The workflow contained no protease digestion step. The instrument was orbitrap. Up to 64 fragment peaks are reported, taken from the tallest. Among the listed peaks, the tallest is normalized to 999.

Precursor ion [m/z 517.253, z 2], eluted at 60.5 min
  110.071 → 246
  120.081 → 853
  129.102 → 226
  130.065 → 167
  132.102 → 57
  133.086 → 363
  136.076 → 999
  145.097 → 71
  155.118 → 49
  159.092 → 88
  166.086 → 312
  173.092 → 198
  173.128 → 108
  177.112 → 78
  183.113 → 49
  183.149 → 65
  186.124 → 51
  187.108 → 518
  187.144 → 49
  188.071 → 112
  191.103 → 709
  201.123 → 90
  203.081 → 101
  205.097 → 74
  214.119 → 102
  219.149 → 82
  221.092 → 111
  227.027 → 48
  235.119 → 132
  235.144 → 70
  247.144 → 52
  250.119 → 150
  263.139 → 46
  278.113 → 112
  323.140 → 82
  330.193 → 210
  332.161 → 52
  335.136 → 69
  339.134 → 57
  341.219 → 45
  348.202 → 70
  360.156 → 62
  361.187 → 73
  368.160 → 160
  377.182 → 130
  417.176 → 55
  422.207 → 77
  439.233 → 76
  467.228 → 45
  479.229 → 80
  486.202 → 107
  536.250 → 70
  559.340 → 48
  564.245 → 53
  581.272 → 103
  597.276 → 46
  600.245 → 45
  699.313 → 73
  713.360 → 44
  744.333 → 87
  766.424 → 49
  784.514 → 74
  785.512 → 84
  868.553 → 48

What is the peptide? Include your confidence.
YGFVNYVTA, probability 0.99

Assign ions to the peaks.
- immonium F, 120.081
- immonium Y, 136.076
- y2-H2O, 173.092
- y2, 191.103
- b2-H2O, 203.081
- b2, 221.092
- internal FVN, 361.187
- b3, 368.160
- internal VNY, 377.182
- a4, 439.233
- b4, 467.228
- b5-NH3, 564.245
- b5, 581.272
- b6, 744.333